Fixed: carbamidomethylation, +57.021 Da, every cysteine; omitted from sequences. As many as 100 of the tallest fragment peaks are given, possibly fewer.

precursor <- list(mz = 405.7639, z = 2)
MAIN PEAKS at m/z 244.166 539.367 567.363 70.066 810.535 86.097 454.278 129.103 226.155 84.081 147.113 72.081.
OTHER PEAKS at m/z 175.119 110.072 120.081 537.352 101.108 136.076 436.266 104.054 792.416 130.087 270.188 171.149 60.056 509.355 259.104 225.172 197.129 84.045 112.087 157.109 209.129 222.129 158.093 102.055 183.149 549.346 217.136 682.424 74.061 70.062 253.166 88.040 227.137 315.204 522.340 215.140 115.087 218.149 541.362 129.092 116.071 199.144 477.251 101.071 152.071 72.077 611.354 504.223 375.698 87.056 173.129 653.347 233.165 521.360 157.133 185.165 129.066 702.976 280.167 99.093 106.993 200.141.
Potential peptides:
1. RIPSIPK 95%
Precursor error: +1.1 ppm
Share of listed intensity explained: 71%
Backbone bonds with an ion: 3 of 6
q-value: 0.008
Source protein: UTP--glucose-1-phosphate uridylyltransferase (SMACR_04810, A0A8S8ZWD4)
Precursor neutral mass: 809.513 Da
Residues the ladder does not order: R1-S4
Peak annotations:
  70.066 imm. P
  84.081 imm. K-NH3
  86.097 imm. L/I
  101.108 imm. K
  112.087 imm. R-NH3
  129.103 y1-H2O
  130.087 y1-NH3
  147.113 y1
  226.155 y2-H2O
  227.137 y2-NH3
  244.166 y2
  253.166 b2-NH3
  436.266 b4-H2O
  454.278 b4
  539.367 a5
  549.346 b5-H2O
  567.363 b5

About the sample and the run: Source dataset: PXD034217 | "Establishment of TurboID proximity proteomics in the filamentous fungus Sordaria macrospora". The sample was sourced from Sordaria macrospora. Sample conditions: material: mycelium; medium: Sordaria Westergaard's medium with 50 nM biotin and 40 mg/L arginine; time: 4 days growth; treatment: biotin boost 10 µM, 30 min; extract: biotin affinity purification (Strep-Tactin). Digestion was done with trypsin. The measurements were made on Q Exactive HF. Where isotope peaks gave a fragment's charge, it was converted to its singly charged m/z.